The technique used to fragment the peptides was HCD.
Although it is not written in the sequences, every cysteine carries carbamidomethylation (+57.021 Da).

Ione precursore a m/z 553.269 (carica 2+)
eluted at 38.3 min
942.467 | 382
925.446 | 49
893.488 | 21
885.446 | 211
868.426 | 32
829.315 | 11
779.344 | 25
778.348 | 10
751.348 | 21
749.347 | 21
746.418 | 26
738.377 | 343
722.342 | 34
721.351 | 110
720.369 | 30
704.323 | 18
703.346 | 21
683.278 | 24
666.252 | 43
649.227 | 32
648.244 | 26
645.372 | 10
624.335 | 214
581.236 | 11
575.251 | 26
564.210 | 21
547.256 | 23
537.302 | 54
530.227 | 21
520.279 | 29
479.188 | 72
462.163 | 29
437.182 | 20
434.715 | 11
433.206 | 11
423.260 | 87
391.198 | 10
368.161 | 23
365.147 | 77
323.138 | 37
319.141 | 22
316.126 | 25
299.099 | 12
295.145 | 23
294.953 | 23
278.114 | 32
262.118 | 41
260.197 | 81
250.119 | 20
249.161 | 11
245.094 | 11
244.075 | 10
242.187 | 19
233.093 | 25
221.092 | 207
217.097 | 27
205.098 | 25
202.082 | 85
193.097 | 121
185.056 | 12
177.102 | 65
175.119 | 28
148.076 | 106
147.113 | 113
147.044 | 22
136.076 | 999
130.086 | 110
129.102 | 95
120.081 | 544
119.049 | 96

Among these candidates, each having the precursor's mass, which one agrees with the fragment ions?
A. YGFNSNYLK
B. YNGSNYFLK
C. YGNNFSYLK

Choice A, YGFNSNYLK. Number of matched b and y ions: 11 for A, 4 for B and 7 for C.

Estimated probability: 99%
Ions assigned: 147.113 y(1) | 260.197 y(2) | 423.260 y(3) | 537.302 y(4) | 624.335 y(5) | 738.377 y(6) | 885.446 y(7) | 942.467 y(8) | 221.092 b(2) | 368.161 b(3) | 683.278 b(6) | 129.102 y(1)-18 | 130.086 y(1)-17 | 242.187 y(2)-18 | 520.279 y(4)-17 | 720.369 y(6)-18 | 721.351 y(6)-17 | 868.426 y(7)-17 | 434.715 y(7)-17^2 | 925.446 y(8)-17 | 666.252 b(6)-17 | 829.315 b(7)-17 | 193.097 a(2) | 177.102 int GF-28 | 202.082 int NS | 205.098 int GF | 250.119 int NY-28 | 262.118 int FN | 278.114 int NY | 316.126 int NSN | 319.141 int GFN | 365.147 int SNY | 391.198 int NYL | 479.188 int NSNY | 120.081 immonium F | 136.076 immonium Y